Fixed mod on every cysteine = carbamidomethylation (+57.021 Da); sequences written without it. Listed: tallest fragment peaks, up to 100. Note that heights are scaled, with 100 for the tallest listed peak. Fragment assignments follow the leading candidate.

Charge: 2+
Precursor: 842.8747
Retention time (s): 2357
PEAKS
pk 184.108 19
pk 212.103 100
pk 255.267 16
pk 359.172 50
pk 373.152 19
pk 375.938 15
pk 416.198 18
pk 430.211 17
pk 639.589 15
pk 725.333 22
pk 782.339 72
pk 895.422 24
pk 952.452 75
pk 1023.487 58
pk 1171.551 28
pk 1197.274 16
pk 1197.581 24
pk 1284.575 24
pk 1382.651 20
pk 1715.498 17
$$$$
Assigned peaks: y6 (725.333); y7 +G (782.339); y8 +L (895.422); y9 +G (952.452); y10 +A (1023.487); y12 +NF (1284.575); internal-PNF (359.172)
Ranked matches: {"GDMPNFAGLGGMDQFK": "90%"}
PTMs: none
Elemental formula: C73H109N19O23S2
Mass error: -2.2 ppm
Intensity explained: 50%
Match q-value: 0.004
Peptide ends: one end was not made by the enzyme

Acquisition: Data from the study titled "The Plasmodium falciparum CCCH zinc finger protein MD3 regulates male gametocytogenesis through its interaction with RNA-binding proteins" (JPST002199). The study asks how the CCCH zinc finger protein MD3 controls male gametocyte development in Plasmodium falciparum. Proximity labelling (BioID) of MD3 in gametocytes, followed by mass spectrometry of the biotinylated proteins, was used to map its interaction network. Experimental condition: organism: Plasmodium falciparum. Digest: trypsin. Fragmentation method: HCD.